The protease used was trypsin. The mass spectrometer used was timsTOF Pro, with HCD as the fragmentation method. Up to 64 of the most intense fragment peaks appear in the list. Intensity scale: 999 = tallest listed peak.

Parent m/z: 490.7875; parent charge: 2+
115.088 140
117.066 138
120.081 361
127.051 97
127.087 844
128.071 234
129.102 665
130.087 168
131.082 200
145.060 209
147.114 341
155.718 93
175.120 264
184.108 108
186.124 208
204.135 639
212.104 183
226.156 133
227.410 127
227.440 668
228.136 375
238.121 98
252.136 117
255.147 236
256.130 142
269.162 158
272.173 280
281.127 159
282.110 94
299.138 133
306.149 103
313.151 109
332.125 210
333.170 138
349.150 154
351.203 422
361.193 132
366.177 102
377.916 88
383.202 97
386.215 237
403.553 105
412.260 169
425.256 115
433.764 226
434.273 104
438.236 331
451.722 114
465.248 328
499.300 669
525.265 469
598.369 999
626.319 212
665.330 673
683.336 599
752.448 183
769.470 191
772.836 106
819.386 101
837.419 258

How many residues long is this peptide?
The peptide is 8 residues long.

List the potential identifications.
NPK[Carbamyl]VLNPR, highly likely, 90%

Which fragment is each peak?
598.369 is y5, 499.300 is y4, 465.248 is b4-NH3, 272.173 is y2, 175.120 is y1, 386.215 is y3, 255.147 is y2-NH3, 433.764 is y7^2+, 769.470 is y6, 752.448 is y6-NH3, 212.104 is b2, 425.256 is y7-NH3^2+, 184.108 is a2, 366.177 is b3-NH3, 383.202 is b3

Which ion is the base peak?
The peak at m/z 598.369 belongs to y5, i.e. the last 5 residues (VLNPR), charge 1+.

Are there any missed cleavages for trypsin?
No missed cleavages.

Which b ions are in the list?
b2 and b3.

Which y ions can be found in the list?
y1, y2, y3, y4, y5, y6 and y7.